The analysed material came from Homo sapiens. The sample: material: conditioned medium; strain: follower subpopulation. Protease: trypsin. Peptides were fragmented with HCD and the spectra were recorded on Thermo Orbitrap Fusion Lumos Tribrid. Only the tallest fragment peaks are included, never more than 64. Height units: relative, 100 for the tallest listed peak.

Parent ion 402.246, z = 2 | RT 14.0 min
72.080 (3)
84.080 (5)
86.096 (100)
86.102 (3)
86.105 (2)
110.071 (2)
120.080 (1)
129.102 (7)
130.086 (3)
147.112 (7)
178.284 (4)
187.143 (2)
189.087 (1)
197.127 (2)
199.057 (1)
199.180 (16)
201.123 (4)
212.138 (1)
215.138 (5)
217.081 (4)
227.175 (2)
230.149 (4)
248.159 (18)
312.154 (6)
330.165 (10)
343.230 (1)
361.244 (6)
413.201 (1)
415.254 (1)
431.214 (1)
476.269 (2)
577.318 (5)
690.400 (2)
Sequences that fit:
  ILTDITK (high, 99%)
PTMs: none
Calculated mass: 802.4800 Da
Intensity explained: 90%
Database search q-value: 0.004
From protein: Elongation factor 2 (EEF2, P13639)
Position in protein: 661-667
Measured neutral mass: 802.477 Da
Cleavage: one end was not made by the enzyme
Order not shown by the fragments: none
Peak annotations:
y1 147.112
y2 248.159
y3 361.244
y4 476.269
y5 577.318
y6 690.400
b2 227.175
y1-H2O 129.102
y1-NH3 130.086
y2-H2O 230.149
y3-H2O 343.230
a2 199.180
int LT-CO 187.143
int TD-CO 189.087
int LT-H2O 197.127
int LT 215.138
int TD 217.081
int LTD-H2O 312.154
int LTD 330.165
int TDIT 431.214
imm K-NH3 84.080
imm L/I 86.096